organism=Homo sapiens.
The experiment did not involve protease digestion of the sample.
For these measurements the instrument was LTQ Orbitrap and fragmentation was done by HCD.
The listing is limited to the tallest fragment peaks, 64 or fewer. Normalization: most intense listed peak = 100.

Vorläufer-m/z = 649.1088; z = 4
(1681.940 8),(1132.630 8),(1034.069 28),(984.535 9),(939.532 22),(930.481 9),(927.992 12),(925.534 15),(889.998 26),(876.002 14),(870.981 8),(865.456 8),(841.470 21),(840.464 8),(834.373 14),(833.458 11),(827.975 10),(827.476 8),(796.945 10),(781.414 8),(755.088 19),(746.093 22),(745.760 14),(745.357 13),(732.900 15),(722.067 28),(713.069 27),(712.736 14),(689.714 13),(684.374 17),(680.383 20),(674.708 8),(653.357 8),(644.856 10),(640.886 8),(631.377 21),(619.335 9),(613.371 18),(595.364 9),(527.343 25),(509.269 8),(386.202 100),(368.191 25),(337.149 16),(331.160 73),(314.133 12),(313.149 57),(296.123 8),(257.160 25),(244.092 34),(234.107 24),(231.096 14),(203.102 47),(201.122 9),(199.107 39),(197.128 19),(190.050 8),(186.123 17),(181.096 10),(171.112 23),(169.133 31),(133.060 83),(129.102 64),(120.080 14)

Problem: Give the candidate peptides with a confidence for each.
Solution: AGKEPGLQIWRVEKFDLVPVPTN (99%)

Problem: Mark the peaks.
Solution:
b3-H2O^2+ 120.080
y1 133.060
internal VP-CO 169.133
internal GL 171.112
internal PT-H2O 181.096
internal GK 186.123
internal VP 197.128
internal PT 199.107
y2 234.107
b3 257.160
y3-H2O 313.149
y3-NH3 314.133
y3 331.160
b4-H2O 368.191
b4 386.202
y5-H2O 509.269
prec-NH3^4+ 644.856
b7 653.357
b18^3+ 689.714
b19^3+ 722.067
b13^2+ 732.900
b20^3+ 755.088
b8 781.414
b14^2+ 796.945
b16^2+ 927.992
b17^2+ 984.535
b18^2+ 1034.069

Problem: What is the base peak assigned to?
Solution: m/z 386.202 is labelled b4, which refers to the first 4 residues (AGKE), charge 1+.

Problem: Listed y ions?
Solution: y1, y2 and y3.